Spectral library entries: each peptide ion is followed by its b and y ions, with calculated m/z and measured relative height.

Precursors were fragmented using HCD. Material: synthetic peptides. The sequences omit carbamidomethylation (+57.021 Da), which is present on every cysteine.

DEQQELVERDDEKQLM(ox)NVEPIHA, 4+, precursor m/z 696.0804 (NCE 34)
227.114 ... 100 y2+
245.077 ... 48 b2+
340.198 ... 6 y3+
373.135 ... 10 b3+
437.251 ... 31 y4+
501.194 ... 2 b4+
520.266 ... 3 y9++
566.293 ... 11 y5+
604.297 ... 4 y15+++
648.342 ... 4 y11++
665.362 ... 7 y6+
680.334 ... 8 y17+++
712.864 ... 4 y12++
718.028 ... 4 y18+++
761.042 ... 6 y19+++
779.405 ... 8 y7+
846.415 ... 3 y21+++
1039.524 ... 3 y9+

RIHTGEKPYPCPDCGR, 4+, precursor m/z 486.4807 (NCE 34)
175.119 ... 11 y1+
204.129 ... 7 b3++
232.140 ... 3 y2+
270.192 ... 7 b2+
302.629 ... 16 y5++
347.685 ... 5 b6++
361.530 ... 4 b9+++
392.171 ... 44 y3+
393.880 ... 8 b10+++
407.251 ... 16 b3+
411.733 ... 6 b7++
431.171 ... 5 y7++
447.224 ... 5 b11+++
460.259 ... 8 b8++
507.198 ... 18 y4+
541.791 ... 20 b9++
565.320 ... 2 b5+
604.251 ... 100 y5+
670.332 ... 5 b11++
694.363 ... 11 b6+
764.281 ... 14 y6+
822.458 ... 7 b7+
861.334 ... 17 y7+
1121.450 ... 6 y9+

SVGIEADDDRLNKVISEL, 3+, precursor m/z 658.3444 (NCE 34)
132.102 ... 21 y1+
187.108 ... 100 b2+
244.129 ... 84 b3+
261.145 ... 11 y2+
348.177 ... 22 y3+
357.213 ... 5 b4+
461.261 ... 9 y4+
529.741 ... 3 b10++
536.330 ... 4 y9++
560.329 ... 2 y5+
586.283 ... 4 b11++
593.843 ... 8 y10++
643.305 ... 3 b12++
651.357 ... 10 y11++
708.870 ... 5 y12++
744.389 ... 24 y13++
808.910 ... 34 y14++
865.452 ... 7 y15++
893.963 ... 63 y16++
1071.652 ... 5 y9+
1186.679 ... 4 y10+
1301.706 ... 4 y11+
1416.733 ... 3 y12+
1487.770 ... 5 y13+

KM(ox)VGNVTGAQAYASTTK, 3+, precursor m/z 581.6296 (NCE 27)
147.113 ... 3 y1+
248.160 ... 5 y2+
273.639 ... 2 b5++
276.138 ... 2 b2+
323.173 ... 3 b6++
335.674 ... 7 y6++
349.208 ... 8 y3+
371.193 ... 3 y7++
373.697 ... 18 b7++
375.206 ... 4 b3+
402.208 ... 10 b8++
432.228 ... 2 b4+
435.222 ... 8 y8++
436.240 ... 24 y4+
437.726 ... 17 b9++
470.740 ... 4 y9++
499.251 ... 1 y10++
501.755 ... 11 b10++
507.277 ... 36 y5+
537.274 ... 19 b11++
546.270 ... 25 b5+
549.775 ... 5 y11++
599.309 ... 1 y12++
618.806 ... 1 b12++
645.339 ... 52 b6+
654.324 ... 1 b13++
670.341 ... 81 y6+
684.841 ... 1 y14++
741.378 ... 100 y7+
746.387 ... 22 b7+
803.408 ... 43 b8+
869.436 ... 49 y8+
874.445 ... 22 b9+
940.473 ... 10 y9+
997.495 ... 46 y10+
1002.504 ... 6 b10+
1073.541 ... 6 b11+
1098.543 ... 7 y11+
1197.611 ... 1 y12+

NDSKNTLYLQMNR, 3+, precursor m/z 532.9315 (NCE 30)
175.119 ... 42 y1+
230.077 ... 11 b2+
289.162 ... 8 y2+
387.193 ... 10 b7++
412.708 ... 8 y6++
420.202 ... 53 y3+
548.261 ... 100 y4+
559.247 ... 10 b5+
660.295 ... 36 b6+
661.345 ... 79 y5+
773.379 ... 36 b7+
824.408 ... 80 y6+
936.442 ... 17 b8+
1152.583 ... 8 y9+

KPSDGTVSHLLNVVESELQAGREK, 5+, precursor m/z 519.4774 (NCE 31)
147.113 ... 5 y1+
344.690 ... 3 y6++
401.233 ... 11 y7++
417.223 ... 3 b12+++
455.225 ... 13 b9++
465.754 ... 5 y8++
489.278 ... 11 y4+
509.270 ... 27 y9++
511.767 ... 18 b10++
560.315 ... 18 y5+
568.309 ... 22 b11++
573.791 ... 93 y10++
623.325 ... 22 y11++
625.330 ... 100 b12++
672.859 ... 3 y12++
674.865 ... 67 b13++
688.374 ... 19 y6+
724.399 ... 4 b14++
801.458 ... 8 y7+